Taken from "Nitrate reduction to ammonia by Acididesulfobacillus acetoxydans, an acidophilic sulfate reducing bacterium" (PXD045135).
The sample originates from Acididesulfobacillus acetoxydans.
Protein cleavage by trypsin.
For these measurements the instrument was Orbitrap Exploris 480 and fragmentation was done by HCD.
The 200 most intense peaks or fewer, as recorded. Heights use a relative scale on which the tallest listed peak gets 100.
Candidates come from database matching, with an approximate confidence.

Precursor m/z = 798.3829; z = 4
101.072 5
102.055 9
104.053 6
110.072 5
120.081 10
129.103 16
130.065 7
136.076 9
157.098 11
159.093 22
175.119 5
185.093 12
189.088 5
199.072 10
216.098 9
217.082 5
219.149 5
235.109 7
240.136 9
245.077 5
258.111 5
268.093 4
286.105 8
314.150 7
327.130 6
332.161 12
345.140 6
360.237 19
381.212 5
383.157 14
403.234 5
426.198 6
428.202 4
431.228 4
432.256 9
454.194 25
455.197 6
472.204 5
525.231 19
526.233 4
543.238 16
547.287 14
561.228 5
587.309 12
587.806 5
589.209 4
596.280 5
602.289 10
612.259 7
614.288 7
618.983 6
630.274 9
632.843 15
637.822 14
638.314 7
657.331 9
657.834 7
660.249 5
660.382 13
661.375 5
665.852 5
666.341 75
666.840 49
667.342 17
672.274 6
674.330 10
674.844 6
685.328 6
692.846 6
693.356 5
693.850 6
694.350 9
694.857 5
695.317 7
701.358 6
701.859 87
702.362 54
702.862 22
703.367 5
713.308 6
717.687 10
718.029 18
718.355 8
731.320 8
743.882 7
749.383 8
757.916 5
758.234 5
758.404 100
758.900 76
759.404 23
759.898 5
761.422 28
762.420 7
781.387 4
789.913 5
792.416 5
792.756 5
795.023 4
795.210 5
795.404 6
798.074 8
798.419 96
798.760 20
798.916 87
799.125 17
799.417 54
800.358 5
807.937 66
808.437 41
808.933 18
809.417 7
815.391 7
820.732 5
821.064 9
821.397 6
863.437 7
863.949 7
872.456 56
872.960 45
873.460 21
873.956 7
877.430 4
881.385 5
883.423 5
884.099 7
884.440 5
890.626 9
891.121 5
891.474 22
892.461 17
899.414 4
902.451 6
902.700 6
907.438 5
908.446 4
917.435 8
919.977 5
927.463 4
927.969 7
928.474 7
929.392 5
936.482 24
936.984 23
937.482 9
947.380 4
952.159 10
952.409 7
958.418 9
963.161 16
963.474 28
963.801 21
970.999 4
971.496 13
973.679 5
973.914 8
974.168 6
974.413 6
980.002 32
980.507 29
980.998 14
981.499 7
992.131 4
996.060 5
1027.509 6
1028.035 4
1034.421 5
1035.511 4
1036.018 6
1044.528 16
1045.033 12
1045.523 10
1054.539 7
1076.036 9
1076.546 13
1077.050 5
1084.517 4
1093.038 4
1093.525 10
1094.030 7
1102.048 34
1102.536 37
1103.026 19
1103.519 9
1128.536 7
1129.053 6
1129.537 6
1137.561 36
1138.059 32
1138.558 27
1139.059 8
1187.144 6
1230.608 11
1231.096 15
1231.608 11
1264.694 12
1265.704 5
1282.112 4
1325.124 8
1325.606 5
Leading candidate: ESSPAASTWADESQEVLAGTGERELGGN[Deamidated]GRK [95%]
Mods: deamidation on N28; Chemical formula: C131H208N40O53; Calculated mass: 3189.4810 Da; Intensity explained: 56%; Protein: Uncharacterized protein (DEACI_1926, A0A8S0WFQ9); Position in protein: 96-126
Annotation: [(360.237, "y3"), (159.093, "y4^3"), (587.309, "y11^2"), (637.822, "y12^2"), (666.341, "y13^2"), (701.859, "y14^2"), (758.404, "y15^2"), (807.937, "y16^2"), (872.456, "y17^2"), (936.482, "y18^2"), (980.002, "y19^2"), (1044.528, "y20^2"), (1102.048, "y21^2"), (1137.561, "y22^2"), (1230.608, "y23^2"), (820.732, "y23^3"), (883.423, "y25^3"), (992.131, "y29^3"), (217.082, "b2"), (472.204, "b5"), (543.238, "b6"), (630.274, "b7"), (731.320, "b8"), (129.103, "y1-H2O"), (657.331, "y13-H2O^2"), (692.846, "y14-H2O^2"), (749.383, "y15-H2O^2"), (863.437, "y17-H2O^2"), (927.969, "y18-NH3^2"), (970.999, "y19-H2O^2"), (971.496, "y19-NH3^2"), (1035.511, "y20-H2O^2"), (1093.038, "y21-H2O^2"), (1093.525, "y21-NH3^2"), (1128.536, "y22-H2O^2"), (1129.053, "y22-NH3^2"), (199.072, "b2-H2O"), (286.105, "b3-H2O"), (383.157, "b4-H2O"), (454.194, "b5-H2O"), (525.231, "b6-H2O"), (612.259, "b7-H2O"), (713.308, "b8-H2O"), (102.055, "a1"), (189.088, "a2"), (157.098, "SP-CO internal"), (185.093, "SP internal"), (216.098, "SQ internal"), (240.136, "PAA internal"), (245.077, "DE internal"), (258.111, "QE internal"), (327.130, "ESQ-H2O internal"), (345.140, "ESQ internal"), (101.072, "imm(Q)"), (455.197, "b5-H2O iso1"), (526.233, "b6-H2O iso1"), (587.806, "y11^2 iso1"), (657.834, "y13-H2O^2 iso1"), (666.840, "y13^2 iso1"), (667.342, "y13^2 iso2"), (702.362, "y14^2 iso1"), (702.862, "y14^2 iso2"), (703.367, "y14^2 iso3"), (758.900, "y15^2 iso1"), (759.404, "y15^2 iso2"), (808.437, "y16^2 iso1"), (808.933, "y16^2 iso2"), (821.064, "y23^3 iso1"), (821.397, "y23^3 iso2"), (872.960, "y17^2 iso1"), (873.460, "y17^2 iso2"), (873.956, "y17^2 iso3"), (928.474, "y18-NH3^2 iso1"), (936.984, "y18^2 iso1"), (937.482, "y18^2 iso2"), (980.507, "y19^2 iso1"), (1036.018, "y20-H2O^2 iso1"), (1045.033, "y20^2 iso1"), (1094.030, "y21-NH3^2 iso1"), (1138.059, "y22^2 iso1"), (1138.558, "y22^2 iso2"), (1139.059, "y22^2 iso3")]